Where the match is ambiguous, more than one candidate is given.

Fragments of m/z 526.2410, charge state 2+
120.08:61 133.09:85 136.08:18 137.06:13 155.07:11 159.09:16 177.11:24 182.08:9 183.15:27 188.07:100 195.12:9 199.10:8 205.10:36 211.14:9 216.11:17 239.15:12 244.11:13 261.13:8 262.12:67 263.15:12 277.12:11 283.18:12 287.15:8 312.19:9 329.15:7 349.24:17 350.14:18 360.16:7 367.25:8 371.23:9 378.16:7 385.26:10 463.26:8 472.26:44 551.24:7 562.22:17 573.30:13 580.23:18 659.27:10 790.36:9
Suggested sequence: SDFETPIGW
Probability: 99%
Lower-ranked matches: none in contention
Precursor error: +1.5 ppm
Cleavages seen: 5 of 8
Protein: FMR1-interacting protein NUFIP1 (NUFIP1, Q9UHK0)
Protein's organism: Homo sapiens
Neutral mass: 1050.467 Da
Peak annotations:
120.08 61 immonium F
133.09 85 ?
136.08 18 ?
137.06 13 ?
155.07 11 ?
159.09 16 immonium W
177.11 24 ?
182.08 9 ?
183.15 27 ?
188.07 100 ?
195.12 9 ?
199.10 8 ?
205.10 36 y1
211.14 9 ?
216.11 17 ?
239.15 12 ?
244.11 13 y2-H2O
261.13 8 ?
262.12 67 y2
263.15 12 ?
277.12 11 ?
283.18 12 ?
287.15 8 ?
312.19 9 internal-TPI
329.15 7 ?
349.24 17 ?
350.14 18 b3
360.16 7 internal-FET-H2O
367.25 8 ?
371.23 9 ?
378.16 7 internal-FET
385.26 10 ?
463.26 8 ?
472.26 44 y4
551.24 7 ?
562.22 17 b5-H2O
573.30 13 y5
580.23 18 b5
659.27 10 b6-H2O
790.36 9 b7

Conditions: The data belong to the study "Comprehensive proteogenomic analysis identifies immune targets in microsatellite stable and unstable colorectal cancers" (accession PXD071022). The sample was taken from Homo sapiens. These peptides were analyzed without prior protease digestion. Instrument: Orbitrap Ascend.